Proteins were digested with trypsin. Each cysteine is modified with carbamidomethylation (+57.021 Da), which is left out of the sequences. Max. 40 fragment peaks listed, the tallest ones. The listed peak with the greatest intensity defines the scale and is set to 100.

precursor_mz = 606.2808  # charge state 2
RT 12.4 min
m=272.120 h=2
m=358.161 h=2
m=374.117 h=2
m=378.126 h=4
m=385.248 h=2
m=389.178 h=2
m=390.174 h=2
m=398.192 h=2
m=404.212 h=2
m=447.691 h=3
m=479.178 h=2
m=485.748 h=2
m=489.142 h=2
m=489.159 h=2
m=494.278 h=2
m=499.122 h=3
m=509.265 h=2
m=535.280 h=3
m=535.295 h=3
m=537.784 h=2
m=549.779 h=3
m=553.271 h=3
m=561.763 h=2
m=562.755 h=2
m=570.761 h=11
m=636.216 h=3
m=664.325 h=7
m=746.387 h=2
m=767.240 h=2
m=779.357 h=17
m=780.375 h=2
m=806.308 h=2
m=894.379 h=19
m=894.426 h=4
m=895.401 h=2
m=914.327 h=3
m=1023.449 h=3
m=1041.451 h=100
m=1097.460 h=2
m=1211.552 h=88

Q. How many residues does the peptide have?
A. 10 residues.

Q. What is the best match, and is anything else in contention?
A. AVFDDEEMKK
Estimated confidence: confident

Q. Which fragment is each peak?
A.
535.295  y4
664.325  y5
779.357  y6
390.174  y6++
894.379  y7
447.691  y7++
1041.451  y8
570.761  y9++
806.308  b7
1023.449  y8-H2O
561.763  y9-H2O++
1211.552  p
374.117  int. DEE
378.126  int. FDD
489.142  int. DDEE

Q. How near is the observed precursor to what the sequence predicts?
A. By calculation the m/z is 606.2843, which means an error of -5.7 ppm.

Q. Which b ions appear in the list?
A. b7.

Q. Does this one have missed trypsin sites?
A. Missed cleavages: 1; C-terminal to K9.